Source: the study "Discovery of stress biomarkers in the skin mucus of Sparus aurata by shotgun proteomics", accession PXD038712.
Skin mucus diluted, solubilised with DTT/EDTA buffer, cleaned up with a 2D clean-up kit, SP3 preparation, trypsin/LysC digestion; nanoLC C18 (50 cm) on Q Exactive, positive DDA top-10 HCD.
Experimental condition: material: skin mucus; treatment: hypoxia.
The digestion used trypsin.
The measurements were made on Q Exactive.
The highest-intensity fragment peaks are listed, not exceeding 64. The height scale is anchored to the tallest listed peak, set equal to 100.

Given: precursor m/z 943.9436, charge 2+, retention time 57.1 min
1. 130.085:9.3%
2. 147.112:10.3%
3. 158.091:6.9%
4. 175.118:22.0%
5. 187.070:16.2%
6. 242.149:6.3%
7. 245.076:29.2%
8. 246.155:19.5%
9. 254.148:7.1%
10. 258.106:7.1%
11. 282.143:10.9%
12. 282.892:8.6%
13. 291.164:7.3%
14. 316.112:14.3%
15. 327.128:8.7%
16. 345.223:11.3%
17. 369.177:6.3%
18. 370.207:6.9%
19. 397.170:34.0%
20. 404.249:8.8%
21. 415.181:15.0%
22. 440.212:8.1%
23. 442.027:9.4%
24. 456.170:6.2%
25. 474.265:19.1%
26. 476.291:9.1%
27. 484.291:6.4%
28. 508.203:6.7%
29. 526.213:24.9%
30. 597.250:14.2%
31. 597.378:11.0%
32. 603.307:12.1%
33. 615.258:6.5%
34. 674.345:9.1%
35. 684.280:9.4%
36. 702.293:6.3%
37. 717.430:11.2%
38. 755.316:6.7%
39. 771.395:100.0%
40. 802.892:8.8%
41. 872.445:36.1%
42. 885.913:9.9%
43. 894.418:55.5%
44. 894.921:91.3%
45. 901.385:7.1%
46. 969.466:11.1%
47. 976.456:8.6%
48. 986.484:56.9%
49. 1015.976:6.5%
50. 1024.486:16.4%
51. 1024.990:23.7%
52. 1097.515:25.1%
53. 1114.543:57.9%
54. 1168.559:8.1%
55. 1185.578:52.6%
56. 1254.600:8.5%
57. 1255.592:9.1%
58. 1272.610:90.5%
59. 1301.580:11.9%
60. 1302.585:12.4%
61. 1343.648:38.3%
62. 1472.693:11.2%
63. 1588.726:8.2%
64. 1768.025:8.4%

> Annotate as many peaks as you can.
y1 +R (175.12), y2 +A (246.16), y3 +V (345.22), y4 +E (474.27), y5 +E (603.31), y6 +A (674.35), y7 +P (771.40), y8 +T (872.45), y9 +N (986.48), y10 +Q (1114.54), y11 +A (1185.58), y12 +S (1272.61), y13 +A (1343.65), y14 +E (1472.69), b2 +EG (187.07), b4 +LD (415.18), b6 +EA (615.26), b7 +S (702.29), b9 +AQ (901.39), y1-NH3 (158.09), y9-NH3 (969.47), y10-NH3 (1097.52), y11-NH3 (1168.56), y12-H2O (1254.60), y12-NH3 (1255.59), b3-H2O (282.14), b4-H2O (397.17), b5-H2O (526.21), b6-H2O (597.25), b7-H2O (684.28), b8-H2O (755.32), int. DE (245.08), int. DEA (316.11)

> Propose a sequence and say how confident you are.
1. EGLDEASAQNTPAEEVAR	99%